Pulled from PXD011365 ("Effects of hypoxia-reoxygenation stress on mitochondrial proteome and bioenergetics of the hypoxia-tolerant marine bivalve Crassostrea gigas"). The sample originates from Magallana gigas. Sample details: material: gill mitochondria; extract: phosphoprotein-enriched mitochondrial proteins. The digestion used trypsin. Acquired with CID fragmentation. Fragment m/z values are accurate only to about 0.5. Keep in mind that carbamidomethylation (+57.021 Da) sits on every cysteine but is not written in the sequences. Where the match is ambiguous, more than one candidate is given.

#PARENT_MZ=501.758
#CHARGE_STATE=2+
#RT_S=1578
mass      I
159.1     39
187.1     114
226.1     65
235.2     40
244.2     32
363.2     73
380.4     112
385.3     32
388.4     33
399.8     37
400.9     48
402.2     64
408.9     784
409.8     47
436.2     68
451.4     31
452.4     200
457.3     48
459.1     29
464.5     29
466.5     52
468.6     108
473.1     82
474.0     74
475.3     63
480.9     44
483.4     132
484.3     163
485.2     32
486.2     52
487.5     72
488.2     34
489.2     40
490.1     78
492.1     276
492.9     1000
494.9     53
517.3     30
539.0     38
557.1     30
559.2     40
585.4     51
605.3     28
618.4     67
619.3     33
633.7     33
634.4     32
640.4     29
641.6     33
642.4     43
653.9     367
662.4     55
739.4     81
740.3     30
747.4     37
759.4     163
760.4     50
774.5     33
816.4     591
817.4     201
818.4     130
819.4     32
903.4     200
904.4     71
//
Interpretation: VSGPGLESEK
Est. probability: 0.99
Competing matches: nothing close
Modified residues: none | Chemical formula: C42H71N11O17 | Backbone bonds with an ion: 7 of 9 | Order taken from the database: S8-K10
Peak identities:
| m/z | ion |
|---|---|
| 363.2 | y3 |
| 492.1 | y4 |
| 605.3 | y5 |
| 662.4 | y6 |
| 759.4 | y7 |
| 380.4 | y7^2 |
| 816.4 | y8 |
| 408.9 | y8^2 |
| 903.4 | y9 |
| 452.4 | y9^2 |
| 187.1 | b2 |
| 244.2 | b3 |
| 640.4 | b7 |
| 226.1 | b3-18 |
| 159.1 | a2 |
| 492.9 | precursor-18^2 |
| 760.4 | y7 13C |
| 817.4 | y8 13C |
| 904.4 | y9 13C |